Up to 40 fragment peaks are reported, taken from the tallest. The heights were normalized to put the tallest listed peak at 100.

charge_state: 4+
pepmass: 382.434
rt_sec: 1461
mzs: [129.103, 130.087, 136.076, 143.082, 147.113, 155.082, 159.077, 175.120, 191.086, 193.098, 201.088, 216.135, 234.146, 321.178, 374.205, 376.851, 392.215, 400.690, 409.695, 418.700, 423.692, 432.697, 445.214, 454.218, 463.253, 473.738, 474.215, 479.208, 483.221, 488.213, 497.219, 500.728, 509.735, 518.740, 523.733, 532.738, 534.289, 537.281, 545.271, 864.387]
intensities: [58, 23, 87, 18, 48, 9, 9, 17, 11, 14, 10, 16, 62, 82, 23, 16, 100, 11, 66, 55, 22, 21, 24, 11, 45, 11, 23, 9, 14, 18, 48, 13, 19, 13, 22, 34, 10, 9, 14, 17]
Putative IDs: {"EKRDDGYEAAASSK": "99%"}
PTMs: none; Calculated monoisotopic mass: 1525.7009 Da; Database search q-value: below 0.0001; Protein match: U4/U6.U5 tri-snRNP-associated protein 1 (SART1, O43290); Protein positions: 96-109
Peaks accounted for: 147.11 is y1, 234.15 is y2, 321.18 is y3, 392.22 is y4, 463.25 is y5, 534.29 is y6, 864.39 is b7, 432.70 is b7²⁺, 497.22 is b8²⁺, 532.74 is b9²⁺, 129.10 is y1-H2O, 130.09 is y1-NH3, 216.14 is y2-H2O, 374.21 is y4-H2O, 423.69 is b7-H2O²⁺, 488.21 is b8-H2O²⁺, 523.73 is b9-H2O²⁺, 143.08 is internal AA, 159.08 is internal AS, 201.09 is internal EA, 136.08 is Imm-Y

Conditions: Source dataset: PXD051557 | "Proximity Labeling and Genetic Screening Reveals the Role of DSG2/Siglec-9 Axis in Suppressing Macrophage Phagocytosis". Sample organism: Homo sapiens. Sample details: strain: A375 melanoma cell line; material: cells; extract: streptavidin enrichment of biotinylated proteins. Protein digestion was performed with trypsin. Run on Q Exactive, fragmented with HCD.